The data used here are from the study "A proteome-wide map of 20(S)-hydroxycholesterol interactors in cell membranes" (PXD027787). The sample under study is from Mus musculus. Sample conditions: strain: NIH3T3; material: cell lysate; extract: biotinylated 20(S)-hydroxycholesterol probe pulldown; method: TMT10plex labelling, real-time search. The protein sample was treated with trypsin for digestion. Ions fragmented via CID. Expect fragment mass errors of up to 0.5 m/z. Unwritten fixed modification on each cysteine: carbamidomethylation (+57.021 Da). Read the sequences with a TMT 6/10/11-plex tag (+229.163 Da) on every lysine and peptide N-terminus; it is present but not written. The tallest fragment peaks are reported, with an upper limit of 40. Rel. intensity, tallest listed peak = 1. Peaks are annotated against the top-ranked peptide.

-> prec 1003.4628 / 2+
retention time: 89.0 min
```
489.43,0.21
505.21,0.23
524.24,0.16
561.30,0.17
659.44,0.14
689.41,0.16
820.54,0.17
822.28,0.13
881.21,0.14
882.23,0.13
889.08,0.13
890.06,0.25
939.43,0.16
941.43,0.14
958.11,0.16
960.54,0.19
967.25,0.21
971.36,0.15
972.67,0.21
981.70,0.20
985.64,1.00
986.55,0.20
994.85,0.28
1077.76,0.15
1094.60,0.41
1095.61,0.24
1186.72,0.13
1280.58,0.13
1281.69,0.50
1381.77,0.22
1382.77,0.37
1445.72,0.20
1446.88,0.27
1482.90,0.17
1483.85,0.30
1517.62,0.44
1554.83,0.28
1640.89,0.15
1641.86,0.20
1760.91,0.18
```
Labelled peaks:
y2 +IK 489.43
y5 +SED 820.54
y8 +GAE 1077.76
b8 1186.72
b11 +SED 1517.62
precursor-H2O²⁺ 994.85
Possible peptides:
1. CESCYGAESEDIK (90%)
PTMs: only the fixed ones
Chemical formula: C77[13C]8H134N18[15N]2O31S2
Calculated monoisotopic mass: 2004.9174 Da
Error: -3.2 ppm
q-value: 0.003
Measured neutral mass: 2004.911 Da